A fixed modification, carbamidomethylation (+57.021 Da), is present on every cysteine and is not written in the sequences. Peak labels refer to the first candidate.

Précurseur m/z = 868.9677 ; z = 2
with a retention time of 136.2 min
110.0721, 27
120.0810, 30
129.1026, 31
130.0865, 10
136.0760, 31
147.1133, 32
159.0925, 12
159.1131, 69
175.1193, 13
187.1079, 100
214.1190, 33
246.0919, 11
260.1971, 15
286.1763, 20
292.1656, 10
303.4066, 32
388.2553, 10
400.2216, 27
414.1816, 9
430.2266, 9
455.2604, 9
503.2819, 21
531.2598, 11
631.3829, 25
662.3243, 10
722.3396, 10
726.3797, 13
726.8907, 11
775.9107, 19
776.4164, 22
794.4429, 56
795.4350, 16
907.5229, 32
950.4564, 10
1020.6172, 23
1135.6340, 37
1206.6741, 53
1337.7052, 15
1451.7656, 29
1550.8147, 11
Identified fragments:
m/z 147.1133: y1
m/z 260.1971: y2
m/z 388.2553: y3
m/z 503.2819: y4
m/z 631.3829: y5
m/z 794.4429: y6
m/z 907.5229: y7
m/z 1020.6172: y8
m/z 1135.6340: y9
m/z 1206.6741: y10
m/z 1337.7052: y11
m/z 1451.7656: y12
m/z 726.3797: y12^2
m/z 1550.8147: y13
m/z 775.9107: y13^2
m/z 187.1079: b2
m/z 286.1763: b3
m/z 400.2216: b4
m/z 531.2598: b5
m/z 129.1026: y1-18
m/z 130.0865: y1-17
m/z 159.1131: a2
m/z 214.1190: int. VN
m/z 246.0919: int. NM
m/z 292.1656: int. YK
m/z 136.0760: imm Y
m/z 776.4164: y13^2 iso1
Likeliest peptide: SVVNMADLIYKDQLK
ID confidence: almost certain, 99%
Competing matches: none close
PTMs: none
Chemical formula: C77H129N19O24S
Calculated monoisotopic mass: 1735.9179 Da
Source protein: Disintegrin and metalloproteinase domain-containing protein 22 (ADAM22, Q9P0K1)
Protein positions: 268-282

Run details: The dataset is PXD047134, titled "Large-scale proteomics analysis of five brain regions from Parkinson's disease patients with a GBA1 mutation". The analysed material came from Homo sapiens. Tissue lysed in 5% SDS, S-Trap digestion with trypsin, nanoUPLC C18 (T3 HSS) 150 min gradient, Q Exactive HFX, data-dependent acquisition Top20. Conditions of this sample: material: brain tissue; clinical group: idiopathic Parkinson's disease. Protease for the digest: trypsin. Fragmentation type: HCD.